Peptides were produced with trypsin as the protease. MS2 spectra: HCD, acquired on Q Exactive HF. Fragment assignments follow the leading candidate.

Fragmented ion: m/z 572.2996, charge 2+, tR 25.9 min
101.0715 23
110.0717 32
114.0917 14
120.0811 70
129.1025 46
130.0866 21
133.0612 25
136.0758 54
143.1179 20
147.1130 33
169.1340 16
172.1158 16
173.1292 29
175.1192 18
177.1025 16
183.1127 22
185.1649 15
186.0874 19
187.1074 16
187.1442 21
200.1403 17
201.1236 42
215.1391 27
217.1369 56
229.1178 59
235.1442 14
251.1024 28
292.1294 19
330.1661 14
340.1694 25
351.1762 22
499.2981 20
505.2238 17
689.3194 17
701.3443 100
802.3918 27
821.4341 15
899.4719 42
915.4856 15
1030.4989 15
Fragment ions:
m/z 147.11: y1
m/z 505.22: y4
m/z 701.34: y6
m/z 351.18: y6(2+)
m/z 802.39: y7
m/z 1030.50: y9
m/z 229.12: b2
m/z 129.10: y1-H2O
m/z 130.09: y1-NH3
m/z 201.12: a2
m/z 330.17: int. DLT
Top hit: IDLTPVDNEK, very strong, 99%
Modified residues: none | Formula: C49H82N12O19 | Precursor error: +2.4 ppm | Intensity explained: 35% | Measured neutral mass: 1142.585 Da | Stretches of unproven order: P5-V6, D7-E9